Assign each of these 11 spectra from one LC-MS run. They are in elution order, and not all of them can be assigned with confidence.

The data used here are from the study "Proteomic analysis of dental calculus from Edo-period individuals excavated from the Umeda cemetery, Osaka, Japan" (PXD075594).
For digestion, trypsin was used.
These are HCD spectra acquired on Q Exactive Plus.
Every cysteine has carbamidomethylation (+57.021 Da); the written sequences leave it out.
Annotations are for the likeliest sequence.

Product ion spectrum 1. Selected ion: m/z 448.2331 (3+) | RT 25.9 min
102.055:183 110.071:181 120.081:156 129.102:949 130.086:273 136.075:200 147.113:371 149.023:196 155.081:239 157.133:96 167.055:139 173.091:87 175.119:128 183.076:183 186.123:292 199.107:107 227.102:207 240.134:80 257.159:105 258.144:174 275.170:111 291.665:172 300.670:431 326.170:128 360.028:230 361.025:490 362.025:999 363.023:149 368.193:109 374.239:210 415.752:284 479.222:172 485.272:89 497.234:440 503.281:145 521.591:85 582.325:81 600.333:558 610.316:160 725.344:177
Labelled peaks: 147.113 (y1) | 275.170 (y2) | 374.239 (y3) | 503.281 (y4) | 600.333 (y5) | 300.670 (y5++) | 129.102 (y1-H2O) | 130.086 (y1-NH3) | 257.159 (y2-H2O) | 258.144 (y2-NH3) | 485.272 (y4-H2O) | 183.076 (b2-H2O) | 368.193 (b4-H2O) | 497.234 (b5-H2O) | 610.316 (b6-H2O) | 725.344 (b7-H2O) | 102.055 (a1) | 173.091 (a2) | 326.170 (internal IDP)
Plausible peptides:
* EAGKEIDPQ(deam)VQK | 90%
Calculated monoisotopic mass: 1341.6776 Da
Bond coverage: 5 of 11

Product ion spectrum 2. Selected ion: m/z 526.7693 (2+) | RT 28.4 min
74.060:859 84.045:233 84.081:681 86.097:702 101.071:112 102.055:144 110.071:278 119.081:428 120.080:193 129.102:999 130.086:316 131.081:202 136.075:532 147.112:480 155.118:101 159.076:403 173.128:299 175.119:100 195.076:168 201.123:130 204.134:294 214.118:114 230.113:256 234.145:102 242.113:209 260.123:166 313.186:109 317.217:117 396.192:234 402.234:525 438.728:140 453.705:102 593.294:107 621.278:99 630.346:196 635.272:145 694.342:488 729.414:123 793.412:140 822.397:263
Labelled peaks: nothing assigned
Plausible peptides: no reliable match

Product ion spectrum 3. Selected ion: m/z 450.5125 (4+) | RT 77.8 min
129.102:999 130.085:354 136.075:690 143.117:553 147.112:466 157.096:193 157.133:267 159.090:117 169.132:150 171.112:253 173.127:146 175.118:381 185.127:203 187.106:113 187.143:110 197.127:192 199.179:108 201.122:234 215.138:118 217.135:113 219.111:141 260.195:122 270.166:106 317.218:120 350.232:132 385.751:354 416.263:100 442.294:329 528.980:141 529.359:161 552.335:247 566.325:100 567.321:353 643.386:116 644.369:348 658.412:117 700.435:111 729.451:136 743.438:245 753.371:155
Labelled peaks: 175.118 (y1) | 529.359 (y4) | 350.232 (y6++) | 385.751 (y7++) | 442.294 (y8++) | 552.335 (y10++) | 528.980 (y14+++) | 567.321 (b5) | 187.106 (a2) | 136.075 (imm(Y))
Plausible peptides:
* VDRPVEGYLAVAVVRR | 99%
Calculated monoisotopic mass: 1798.0214 Da
Bond coverage: 8 of 15
Specificity: one end was not made by the enzyme

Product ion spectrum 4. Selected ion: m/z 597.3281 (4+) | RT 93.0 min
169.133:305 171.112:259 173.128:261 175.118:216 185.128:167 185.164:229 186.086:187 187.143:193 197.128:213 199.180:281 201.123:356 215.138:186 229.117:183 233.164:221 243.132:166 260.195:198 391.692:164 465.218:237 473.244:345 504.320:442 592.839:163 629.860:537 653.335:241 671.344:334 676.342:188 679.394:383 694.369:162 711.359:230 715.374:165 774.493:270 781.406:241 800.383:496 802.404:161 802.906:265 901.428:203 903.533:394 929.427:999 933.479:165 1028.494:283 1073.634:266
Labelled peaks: 260.195 (y2) | 504.320 (y4) | 774.493 (y7) | 903.533 (y8) | 1073.634 (y10) | 629.860 (y12++) | 679.394 (y13++) | 473.244 (b5) | 671.344 (b7) | 800.383 (b8) | 929.427 (b9) | 465.218 (b9++) | 1028.494 (b10) | 592.839 (y11-NH3++) | 653.335 (b7-H2O) | 391.692 (b8-H2O++) | 676.342 (b14-H2O++) | 901.428 (a9) | 171.112 (internal GL) | 186.086 (internal GQ) | 201.123 (internal EV-CO) | 215.138 (internal LE-CO) | 229.117 (internal EV) | 243.132 (internal LE)
Plausible peptides:
* SGRTAPTEEVVGQGLEAAKPFIK with an M+1 precursor | 99%
Calculated monoisotopic mass: 2384.2700 Da
Bond coverage: 11 of 22

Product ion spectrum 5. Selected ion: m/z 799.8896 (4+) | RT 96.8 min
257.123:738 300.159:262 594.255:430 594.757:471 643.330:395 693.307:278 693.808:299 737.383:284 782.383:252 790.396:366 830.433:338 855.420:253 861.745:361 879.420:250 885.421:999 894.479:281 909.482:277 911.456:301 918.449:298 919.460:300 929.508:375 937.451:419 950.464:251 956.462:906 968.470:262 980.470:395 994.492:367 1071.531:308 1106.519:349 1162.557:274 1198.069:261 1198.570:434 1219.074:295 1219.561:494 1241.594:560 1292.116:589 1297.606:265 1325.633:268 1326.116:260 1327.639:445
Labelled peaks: 737.383 (y7) | 790.396 (y14++) | 911.456 (y16++) | 1162.557 (y20++) | 1198.069 (y21++) | 1241.594 (y22++) | 1292.116 (y23++) | 861.745 (y23+++) | 1327.639 (y24++) | 885.421 (y24+++) | 918.449 (y25+++) | 937.451 (y26+++) | 956.462 (y27+++) | 257.123 (b3) | 950.464 (b20++) | 782.383 (b10-H2O) | 1198.570 (y21++ iso1)
Plausible peptides:
* AANAGGVATSALEMEQNAGRTRWDFATAEAK with an M+2 precursor | 90%
Calculated monoisotopic mass: 3193.5211 Da
Bond coverage: 13 of 30

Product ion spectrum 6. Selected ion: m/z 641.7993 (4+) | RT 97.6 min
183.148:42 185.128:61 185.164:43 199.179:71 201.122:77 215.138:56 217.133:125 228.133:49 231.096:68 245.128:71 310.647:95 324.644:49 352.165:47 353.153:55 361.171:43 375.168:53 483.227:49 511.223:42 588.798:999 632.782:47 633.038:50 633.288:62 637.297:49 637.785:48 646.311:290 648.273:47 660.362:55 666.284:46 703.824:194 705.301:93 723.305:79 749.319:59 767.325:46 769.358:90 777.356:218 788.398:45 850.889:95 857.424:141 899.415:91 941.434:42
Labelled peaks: 857.424 (y6) | 588.798 (y8++) | 646.311 (y9++) | 703.824 (y10++) | 777.356 (y11++) | 850.889 (y12++) | 899.415 (y13++) | 769.358 (y18+++) | 666.284 (b6) | 941.434 (y14-NH3++) | 511.223 (b5-H2O) | 648.273 (b6-H2O) | 324.644 (b6-H2O++) | 749.319 (b7-H2O) | 375.168 (b7-H2O++) | 767.325 (b13-H2O++) | 231.096 (a2) | 637.297 (prec-H2O++++) | 217.133 (internal PF-CO) | 245.128 (internal PF) | 483.227 (internal HTPF)
Plausible peptides:
* EEGGRHTPFFN(deam)N(deam)YRPQFYFR | 90%
Calculated monoisotopic mass: 2563.1669 Da
Bond coverage: 9 of 19

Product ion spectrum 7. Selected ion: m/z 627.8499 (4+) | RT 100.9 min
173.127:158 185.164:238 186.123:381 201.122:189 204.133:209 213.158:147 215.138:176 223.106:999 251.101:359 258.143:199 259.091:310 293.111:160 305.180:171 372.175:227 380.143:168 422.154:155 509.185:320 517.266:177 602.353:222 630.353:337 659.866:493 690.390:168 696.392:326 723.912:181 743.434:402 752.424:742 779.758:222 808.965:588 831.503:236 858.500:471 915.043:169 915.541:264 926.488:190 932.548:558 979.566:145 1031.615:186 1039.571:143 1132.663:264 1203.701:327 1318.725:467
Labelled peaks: 204.133 (y2) | 305.180 (y3) | 831.503 (y8) | 932.548 (y9) | 1031.615 (y10) | 1132.663 (y11) | 1203.701 (y12) | 602.353 (y12++) | 1318.725 (y13) | 659.866 (y13++) | 723.912 (y14++) | 752.424 (y15++) | 808.965 (y16++) | 858.500 (y17++) | 915.043 (y18++) | 979.566 (y19++) | 696.392 (y20+++) | 779.758 (y22+++) | 258.143 (b3) | 186.123 (y2-H2O) | 201.122 (y4-NH3++) | 185.164 (internal IV-CO) | 213.158 (internal IV) | 215.138 (internal IT) | 223.106 (internal SY-CO) | 251.101 (internal SY) | 259.091 (internal EE) | 293.111 (internal YE) | 372.175 (internal EEI) | 380.143 (internal SYE) | 422.154 (internal YEE) | 509.185 (internal SYEE) | 915.541 (y18++ iso1)
Plausible peptides:
* GLSYEEIVLGKDATVTSVRAITGK with an M+1 precursor | 99%
Calculated monoisotopic mass: 2506.3643 Da
Bond coverage: 17 of 23

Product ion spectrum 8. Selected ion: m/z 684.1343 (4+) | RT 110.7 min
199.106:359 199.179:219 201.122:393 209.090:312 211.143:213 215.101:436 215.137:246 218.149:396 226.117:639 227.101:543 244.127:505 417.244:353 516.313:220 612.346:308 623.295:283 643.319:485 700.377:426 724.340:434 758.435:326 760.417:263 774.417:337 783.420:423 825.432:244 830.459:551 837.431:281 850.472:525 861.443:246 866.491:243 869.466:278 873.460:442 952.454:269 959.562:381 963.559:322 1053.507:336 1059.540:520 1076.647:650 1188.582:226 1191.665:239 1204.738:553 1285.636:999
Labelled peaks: 218.149 (y2) | 417.244 (y4) | 516.313 (y5) | 758.435 (y7) | 873.460 (y8) | 1059.540 (y9) | 1188.582 (y10) | 1285.636 (y11) | 643.319 (y11++) | 760.417 (y20+++) | 830.459 (y22+++) | 244.127 (b2) | 201.122 (y2-NH3) | 226.117 (b2-H2O) | 227.101 (b2-NH3) | 211.143 (internal PI) | 215.137 (internal IT)
Plausible peptides:
* KDPITVRPADLLKPEWDELVAQAK with an M+1 precursor | 90%
Calculated monoisotopic mass: 2731.4909 Da
Bond coverage: 10 of 23

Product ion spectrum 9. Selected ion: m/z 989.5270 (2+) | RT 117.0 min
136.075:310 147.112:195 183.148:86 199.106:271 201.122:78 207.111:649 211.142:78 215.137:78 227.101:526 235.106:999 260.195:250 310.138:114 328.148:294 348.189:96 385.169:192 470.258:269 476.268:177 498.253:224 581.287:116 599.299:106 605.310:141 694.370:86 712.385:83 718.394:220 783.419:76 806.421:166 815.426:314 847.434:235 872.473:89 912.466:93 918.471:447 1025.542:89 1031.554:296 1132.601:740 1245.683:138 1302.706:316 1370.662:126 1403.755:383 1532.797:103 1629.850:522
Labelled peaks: 147.112 (y1) | 260.195 (y2) | 476.268 (y4) | 605.310 (y5) | 718.394 (y6) | 847.434 (y7) | 918.471 (y8) | 1031.554 (y9) | 1132.601 (y10) | 1245.683 (y11) | 1302.706 (y12) | 1403.755 (y13) | 1532.797 (y14) | 1629.850 (y15) | 815.426 (y15++) | 235.106 (b2) | 348.189 (b3) | 806.421 (y15-H2O++) | 207.111 (a2) | 183.148 (internal LP-CO) | 199.106 (internal PE-CO) | 211.142 (internal LP) | 215.137 (internal IT) | 227.101 (internal PE) | 310.138 (internal PET-H2O) | 328.148 (internal PET) | 385.169 (internal PETG) | 498.253 (internal PETGI) | 599.299 (internal PETGIT) | 136.075 (imm(Y))
Plausible peptides:
* AYLPETGITLAELETDIK with an M+1 precursor | 99%
Calculated monoisotopic mass: 1976.0354 Da
Bond coverage: 15 of 17

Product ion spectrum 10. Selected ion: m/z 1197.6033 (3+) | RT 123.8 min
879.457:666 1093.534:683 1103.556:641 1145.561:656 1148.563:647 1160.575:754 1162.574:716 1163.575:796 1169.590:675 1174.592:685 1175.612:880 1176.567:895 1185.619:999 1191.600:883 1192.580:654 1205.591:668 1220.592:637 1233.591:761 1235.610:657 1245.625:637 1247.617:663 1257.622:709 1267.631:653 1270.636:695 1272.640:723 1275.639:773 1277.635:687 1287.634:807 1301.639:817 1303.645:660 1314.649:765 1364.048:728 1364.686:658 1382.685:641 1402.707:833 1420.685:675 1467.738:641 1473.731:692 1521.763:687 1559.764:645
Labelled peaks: 1267.631 (y11) | 1364.686 (y12) | 1235.610 (b25++) | 1277.635 (b26-NH3++) | 1191.600 (prec-NH3+++)
Plausible peptides:
* MSTGLAAKTGADVFGTISVAM(ox)VTPFTTTNNVDLDK with an M+1 precursor | 45%
* M(ox)STGLAAKTGADVFGTISVAMVTPFTTTNNVDLDK with an M+1 precursor | 10%
* none of these | 45%
Same sequence; the site is what is uncertain.

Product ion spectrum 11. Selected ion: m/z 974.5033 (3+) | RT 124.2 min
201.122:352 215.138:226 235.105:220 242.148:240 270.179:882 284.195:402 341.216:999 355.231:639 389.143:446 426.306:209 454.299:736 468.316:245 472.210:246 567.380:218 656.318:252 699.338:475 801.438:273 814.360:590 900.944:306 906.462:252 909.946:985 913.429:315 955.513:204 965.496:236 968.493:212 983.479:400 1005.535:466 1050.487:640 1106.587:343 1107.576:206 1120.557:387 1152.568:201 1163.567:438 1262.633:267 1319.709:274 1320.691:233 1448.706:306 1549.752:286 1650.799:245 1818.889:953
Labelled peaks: 472.210 (y5) | 699.338 (y8) | 814.360 (y9) | 913.429 (y10) | 1050.487 (y11) | 1163.567 (y12) | 1262.633 (y13) | 1448.706 (y15) | 1549.752 (y16) | 1650.799 (y17) | 1818.889 (y19) | 909.946 (y19++) | 983.479 (y20++) | 270.179 (b3) | 341.216 (b4) | 454.299 (b5) | 567.380 (b6) | 955.513 (b9) | 900.944 (y19-H2O++) | 426.306 (a5) | 968.493 (prec-NH3+++) | 201.122 (internal LS) | 284.195 (internal VAL) | 389.143 (internal SDW)
Plausible peptides:
* AVVALLSDWFPATTGEVIHVDGGLHSTGA with an M+1 precursor | 99%
Calculated monoisotopic mass: 2919.4767 Da
Bond coverage: 16 of 28